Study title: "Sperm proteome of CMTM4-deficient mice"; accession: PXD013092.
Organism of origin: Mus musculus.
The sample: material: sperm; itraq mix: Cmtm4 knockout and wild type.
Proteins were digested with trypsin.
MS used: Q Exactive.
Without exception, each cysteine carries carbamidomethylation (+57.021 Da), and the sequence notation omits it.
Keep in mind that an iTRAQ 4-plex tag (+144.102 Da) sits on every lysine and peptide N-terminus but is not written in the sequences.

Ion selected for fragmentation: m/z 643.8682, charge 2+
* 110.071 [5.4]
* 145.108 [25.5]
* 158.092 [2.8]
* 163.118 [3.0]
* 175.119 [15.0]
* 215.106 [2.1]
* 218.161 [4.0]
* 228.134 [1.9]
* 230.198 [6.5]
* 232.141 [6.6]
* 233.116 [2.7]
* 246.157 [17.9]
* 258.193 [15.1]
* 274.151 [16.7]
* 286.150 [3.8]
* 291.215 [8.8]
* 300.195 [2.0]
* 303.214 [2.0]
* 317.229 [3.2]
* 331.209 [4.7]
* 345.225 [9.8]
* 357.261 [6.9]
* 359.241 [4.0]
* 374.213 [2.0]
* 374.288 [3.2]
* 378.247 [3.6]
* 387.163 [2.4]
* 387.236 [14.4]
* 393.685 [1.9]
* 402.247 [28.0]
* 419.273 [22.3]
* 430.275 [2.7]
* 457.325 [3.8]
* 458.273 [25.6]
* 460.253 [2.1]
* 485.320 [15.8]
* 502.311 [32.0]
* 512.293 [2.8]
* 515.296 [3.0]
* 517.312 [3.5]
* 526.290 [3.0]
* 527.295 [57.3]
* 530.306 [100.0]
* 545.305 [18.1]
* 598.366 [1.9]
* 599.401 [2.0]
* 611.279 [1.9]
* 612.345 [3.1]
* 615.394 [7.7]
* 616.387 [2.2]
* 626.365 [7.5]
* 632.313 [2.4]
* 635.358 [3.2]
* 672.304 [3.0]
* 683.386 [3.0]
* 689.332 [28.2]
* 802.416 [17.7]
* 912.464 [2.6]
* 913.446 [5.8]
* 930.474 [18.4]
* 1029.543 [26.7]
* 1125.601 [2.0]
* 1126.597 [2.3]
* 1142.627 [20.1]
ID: IVQIGGSNAQR, confident
Molecular formula: C51[13C]3H95N18[15N]O17 | Calculated monoisotopic mass: 1285.7224 Da | Precursor mass error: -0.5 ppm | Explained intensity: 30% | Cleavages seen: 7 of 10 | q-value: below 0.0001 | Measured neutral mass: 1285.722 Da
Matched peaks:
mz,ion
145.11,whole tag
158.09,y1-NH3
175.12,y1
228.13,internal-IGG
230.20,a1
258.19,b1
286.15,y2-NH3
357.26,b2
374.21,y3
457.33,a3
485.32,b3
632.31,y6
635.36,prec-NH3^2+
672.30,y7-NH3
689.33,y7
802.42,y8
912.46,y9-H2O
913.45,y9-NH3
930.47,y9
1029.54,y10